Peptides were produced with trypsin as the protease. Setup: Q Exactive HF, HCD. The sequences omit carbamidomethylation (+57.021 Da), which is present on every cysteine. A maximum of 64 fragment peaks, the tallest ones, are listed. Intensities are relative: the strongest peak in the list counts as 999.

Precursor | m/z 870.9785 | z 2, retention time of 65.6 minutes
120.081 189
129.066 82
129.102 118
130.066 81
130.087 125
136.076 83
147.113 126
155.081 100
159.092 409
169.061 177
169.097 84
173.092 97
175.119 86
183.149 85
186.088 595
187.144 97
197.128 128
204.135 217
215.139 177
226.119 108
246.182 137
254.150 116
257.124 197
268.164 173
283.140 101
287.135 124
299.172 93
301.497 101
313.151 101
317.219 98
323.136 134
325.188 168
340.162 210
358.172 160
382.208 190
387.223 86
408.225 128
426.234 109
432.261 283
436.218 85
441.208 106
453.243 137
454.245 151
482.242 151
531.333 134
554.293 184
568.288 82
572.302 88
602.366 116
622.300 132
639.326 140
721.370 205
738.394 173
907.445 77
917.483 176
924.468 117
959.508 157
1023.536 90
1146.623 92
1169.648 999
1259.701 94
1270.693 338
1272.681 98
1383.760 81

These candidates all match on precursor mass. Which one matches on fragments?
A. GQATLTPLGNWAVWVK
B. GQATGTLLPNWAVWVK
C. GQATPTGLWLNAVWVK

A, peptide GQATLTPLGNWAVWVK. Match counts for b and y ions: 12 for A, 9 for B and 9 for C.

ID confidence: confident
Labelled peaks: 1169.648 (y10) | 186.088 (b2) | 159.092 (W immonium) | 1270.693 (y11) | 432.261 (y3) | 340.162 (b4-18) | 257.124 (b3) | 382.208 (internal-PLGN) | 554.293 (b6-18) | 169.061 (b2-17) | 215.139 (internal-TL) | 268.164 (internal-PLG) | 358.172 (b4) | 959.508 (y8) | 639.326 (internal-PLGNWA) | 246.182 (y2) | 453.243 (b5-18) | 531.333 (y4) | 197.128 (internal-TL-18) | 147.113 (y1) | 130.087 (y1-17) | 129.102 (y1-18) | 602.366 (y5) | 155.081 (internal-AT-18) | 187.144 (internal-TL-28) | 173.092 (internal-AT) | 572.302 (b6) | 387.223 (internal-ATLT) | 568.288 (internal-PLGNW)